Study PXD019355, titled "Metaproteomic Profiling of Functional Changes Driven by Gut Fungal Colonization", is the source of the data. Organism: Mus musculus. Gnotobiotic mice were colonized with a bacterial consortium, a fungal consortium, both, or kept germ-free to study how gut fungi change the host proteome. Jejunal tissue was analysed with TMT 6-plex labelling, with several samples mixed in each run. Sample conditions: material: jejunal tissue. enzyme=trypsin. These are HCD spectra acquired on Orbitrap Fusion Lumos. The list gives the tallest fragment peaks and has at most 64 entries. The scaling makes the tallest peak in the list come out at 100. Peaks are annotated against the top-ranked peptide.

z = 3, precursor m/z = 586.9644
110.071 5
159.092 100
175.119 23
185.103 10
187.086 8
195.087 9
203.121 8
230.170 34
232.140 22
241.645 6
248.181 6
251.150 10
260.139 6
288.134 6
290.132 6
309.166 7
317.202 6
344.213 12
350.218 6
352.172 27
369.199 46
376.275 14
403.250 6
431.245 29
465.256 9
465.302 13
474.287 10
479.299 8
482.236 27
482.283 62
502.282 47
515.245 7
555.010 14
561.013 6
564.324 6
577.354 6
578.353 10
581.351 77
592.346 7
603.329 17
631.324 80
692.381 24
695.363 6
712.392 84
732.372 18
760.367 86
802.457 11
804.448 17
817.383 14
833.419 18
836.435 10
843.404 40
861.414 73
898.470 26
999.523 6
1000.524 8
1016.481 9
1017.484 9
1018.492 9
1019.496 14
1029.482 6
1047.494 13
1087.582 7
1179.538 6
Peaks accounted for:
110.07 imm. H
159.09 imm. W
175.12 y1
185.10 y3++
195.09 internal HG
230.17 tag ion
232.14 y2
241.65 y4++
251.15 internal IH
260.14 internal TW-CO
288.13 internal TW
344.21 b1
350.22 internal VIH
352.17 y3-NH3
369.20 y3
403.25 a2
431.25 b2
465.26 y4-NH3
474.29 a3
482.28 y4
502.28 b3
564.32 y5-NH3
581.35 y5
603.33 a4
631.32 b4
695.36 y6-NH3
712.39 y6
732.37 a5
760.37 b5
833.42 a6
843.40 b6-H2O
861.41 b6
898.47 y7
999.52 y8
1019.50 a7
1029.48 b7-H2O
1047.49 b7
Top candidate: [+229.1629]-NSAEETWMVIHGR
Confidence in the match: confident
Mods: a TMT 6/10/11-plex tag on the N-terminus
Formula: C73[13C]4H120N21[15N]O23S
Calculated mass: 1757.8722 Da
Precursor error: -0.5 ppm
Backbone bonds with an ion: 12 of 12
Neutral mass: 1757.871 Da